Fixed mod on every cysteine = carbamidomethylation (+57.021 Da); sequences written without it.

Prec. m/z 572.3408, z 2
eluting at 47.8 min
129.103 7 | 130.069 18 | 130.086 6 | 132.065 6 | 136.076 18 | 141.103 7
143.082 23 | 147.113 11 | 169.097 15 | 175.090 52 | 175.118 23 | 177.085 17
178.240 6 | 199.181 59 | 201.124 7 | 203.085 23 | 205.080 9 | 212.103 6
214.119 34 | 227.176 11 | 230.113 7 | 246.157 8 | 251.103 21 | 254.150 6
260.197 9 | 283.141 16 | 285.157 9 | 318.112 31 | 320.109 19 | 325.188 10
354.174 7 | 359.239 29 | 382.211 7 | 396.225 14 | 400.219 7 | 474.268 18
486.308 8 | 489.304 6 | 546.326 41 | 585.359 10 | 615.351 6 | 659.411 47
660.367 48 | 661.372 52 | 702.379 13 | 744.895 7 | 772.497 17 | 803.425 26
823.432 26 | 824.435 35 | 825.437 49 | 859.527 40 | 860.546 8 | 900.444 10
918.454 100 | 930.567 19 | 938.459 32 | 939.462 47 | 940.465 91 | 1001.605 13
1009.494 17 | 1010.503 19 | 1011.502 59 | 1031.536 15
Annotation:
- y1-18, 129.103
- y1-17, 130.086
- b2, 143.082
- y1, 147.113
- b3, 214.119
- y2, 260.197
- b4, 285.157
- b5-18, 354.174
- y4, 489.304
- y5, 546.326
- y6, 659.411
- y7, 772.497
- y8, 859.527
- y9, 930.567
- y10, 1001.605
Assignment: AAAASILGTQIK (firm, 99%)
PTMs: none
Calculated mass: 1142.6659 Da
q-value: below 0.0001
Another precursor seems to contribute: MADYSVDIAR, charge 2, m/z 570.77; its peaks: y1 175.118, b2 203.085, y2 246.157, b3 318.112, y3 359.239, y4 474.268, y6 660.367, y7 823.432, y8 938.459, y9 1009.494

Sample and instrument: The specimen is from Moorella thermoacetica ATCC 39073. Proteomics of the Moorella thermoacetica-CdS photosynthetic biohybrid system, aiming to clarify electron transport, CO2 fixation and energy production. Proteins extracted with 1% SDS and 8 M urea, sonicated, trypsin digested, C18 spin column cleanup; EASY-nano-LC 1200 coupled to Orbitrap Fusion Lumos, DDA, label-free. Cleaved with trypsin. Instrument: Orbitrap Fusion Lumos; fragmentation: HCD.